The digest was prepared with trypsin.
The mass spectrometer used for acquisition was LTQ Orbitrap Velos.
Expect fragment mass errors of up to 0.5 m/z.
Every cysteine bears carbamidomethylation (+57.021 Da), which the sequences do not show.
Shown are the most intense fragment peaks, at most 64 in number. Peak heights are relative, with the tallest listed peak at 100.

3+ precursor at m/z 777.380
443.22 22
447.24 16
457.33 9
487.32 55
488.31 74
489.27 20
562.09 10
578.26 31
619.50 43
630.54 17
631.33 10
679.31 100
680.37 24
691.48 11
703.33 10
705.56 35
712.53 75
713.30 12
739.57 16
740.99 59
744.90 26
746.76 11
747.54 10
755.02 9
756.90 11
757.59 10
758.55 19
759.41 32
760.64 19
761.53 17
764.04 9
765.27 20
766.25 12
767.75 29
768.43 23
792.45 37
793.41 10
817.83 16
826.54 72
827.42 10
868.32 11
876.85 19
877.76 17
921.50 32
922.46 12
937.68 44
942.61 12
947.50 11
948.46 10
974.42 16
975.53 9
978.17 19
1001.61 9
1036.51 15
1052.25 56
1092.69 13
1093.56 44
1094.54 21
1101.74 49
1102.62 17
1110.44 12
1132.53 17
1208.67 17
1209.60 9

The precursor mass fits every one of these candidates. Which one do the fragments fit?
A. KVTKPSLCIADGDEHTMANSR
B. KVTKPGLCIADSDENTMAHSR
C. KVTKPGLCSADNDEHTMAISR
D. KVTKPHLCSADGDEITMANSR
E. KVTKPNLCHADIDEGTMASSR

The answer is KVTKPHLCSADGDEITMANSR, option D.

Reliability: 0.99
Marked peaks: y4 (447.24) | b4 (457.33) | b10^2+ (562.09) | y5 (578.26) | b11^2+ (619.50) | y6 (679.31) | y6 iso1 (680.37) | b6 (691.48) | b13^2+ (705.56) | y14^2+ (764.04) | y7 (792.45) | y7 iso1 (793.41) | b15^2+ (826.54) | y8 (921.50) | y8 iso1 (922.46) | y17^2+ (937.68) | b17^2+ (942.61) | b8-NH3 (947.50) | b18^2+ (978.17) | y18^2+ (1001.61) | y9 (1036.51) | y19^2+ (1052.25) | y10 (1093.56) | y10 iso1 (1094.54) | y20^2+ (1101.74) | y11 (1208.67) | y11 iso1 (1209.60)